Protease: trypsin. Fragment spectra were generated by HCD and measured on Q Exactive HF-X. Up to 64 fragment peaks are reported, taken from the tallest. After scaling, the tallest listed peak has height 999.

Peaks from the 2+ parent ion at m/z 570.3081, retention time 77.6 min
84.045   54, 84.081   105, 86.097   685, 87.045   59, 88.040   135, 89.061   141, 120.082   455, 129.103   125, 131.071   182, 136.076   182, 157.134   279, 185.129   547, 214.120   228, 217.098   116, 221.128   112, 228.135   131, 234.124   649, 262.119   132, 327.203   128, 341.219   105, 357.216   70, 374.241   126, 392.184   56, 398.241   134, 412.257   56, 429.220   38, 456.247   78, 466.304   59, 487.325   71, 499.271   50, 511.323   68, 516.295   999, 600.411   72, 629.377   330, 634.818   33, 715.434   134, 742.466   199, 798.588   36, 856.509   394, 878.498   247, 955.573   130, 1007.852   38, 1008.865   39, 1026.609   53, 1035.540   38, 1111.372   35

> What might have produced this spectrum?
NFYDILNIK
Probability: 0.99

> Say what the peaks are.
{"84.08": "immonium K-NH3", "86.10": "immonium L/I", "88.04": "immonium D", "120.08": "immonium F", "129.10": "y(1)-H2O+", "136.08": "immonium Y", "234.12": "a(2)+", "262.12": "b(2)+", "341.22": "int ILN", "357.22": "y(3)-NH3+", "374.24": "y(3)+", "392.18": "int YDI", "456.25": "int DILN", "487.33": "y(4)+", "600.41": "y(5)+", "715.43": "y(6)+", "878.50": "y(7)+"}
Apparently also in the isolation window: LAVNLIPFPR (2+, m/z 570.35): b(2)+ 185.13, b(4)+ 398.24, b(5)+ 511.32, y(4)+ 516.30, y(5)+ 629.38, y(6)+ 742.47, y(7)+ 856.51, y(8)+ 955.57, y(9)+ 1026.61